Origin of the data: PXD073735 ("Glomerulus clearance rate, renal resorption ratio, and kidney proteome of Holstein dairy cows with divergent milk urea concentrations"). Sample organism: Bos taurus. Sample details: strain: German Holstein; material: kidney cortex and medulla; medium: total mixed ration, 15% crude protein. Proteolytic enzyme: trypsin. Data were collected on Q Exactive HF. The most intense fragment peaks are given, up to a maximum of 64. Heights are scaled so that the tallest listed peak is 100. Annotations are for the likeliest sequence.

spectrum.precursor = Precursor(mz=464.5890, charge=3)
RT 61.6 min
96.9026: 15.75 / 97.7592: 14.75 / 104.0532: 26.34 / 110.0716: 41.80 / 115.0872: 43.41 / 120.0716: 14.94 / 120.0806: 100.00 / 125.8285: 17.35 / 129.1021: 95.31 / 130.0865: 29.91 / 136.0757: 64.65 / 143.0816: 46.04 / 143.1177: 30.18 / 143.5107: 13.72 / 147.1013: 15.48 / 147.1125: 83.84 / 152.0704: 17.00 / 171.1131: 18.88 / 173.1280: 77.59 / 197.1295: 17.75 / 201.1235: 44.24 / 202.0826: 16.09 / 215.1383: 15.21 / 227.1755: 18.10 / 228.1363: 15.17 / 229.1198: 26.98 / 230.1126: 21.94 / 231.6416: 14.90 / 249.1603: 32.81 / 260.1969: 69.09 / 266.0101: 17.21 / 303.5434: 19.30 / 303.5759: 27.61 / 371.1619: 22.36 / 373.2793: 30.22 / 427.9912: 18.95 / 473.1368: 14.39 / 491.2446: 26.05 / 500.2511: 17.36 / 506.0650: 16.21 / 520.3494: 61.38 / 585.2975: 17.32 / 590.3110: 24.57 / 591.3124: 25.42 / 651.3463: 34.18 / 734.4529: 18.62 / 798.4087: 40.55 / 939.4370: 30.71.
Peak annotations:
- 120.0806: immonium F
- 129.1021: y1-H2O
- 147.1125: y1
- 260.1969: y2
- 520.3494: y4
- 143.0816: b2
- 115.0872: a2
- 373.2793: y3
- 130.0865: y1-NH3
- 230.1126: b3
- 734.4529: y6
Best candidate: AASLNSNDVFILK
Conf.: 99%
Next best: none found
Molecular formula: C62H102N16O20
Monoisotopic mass: 1390.7456 Da
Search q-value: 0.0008
Precursor neutral mass: 1390.745 Da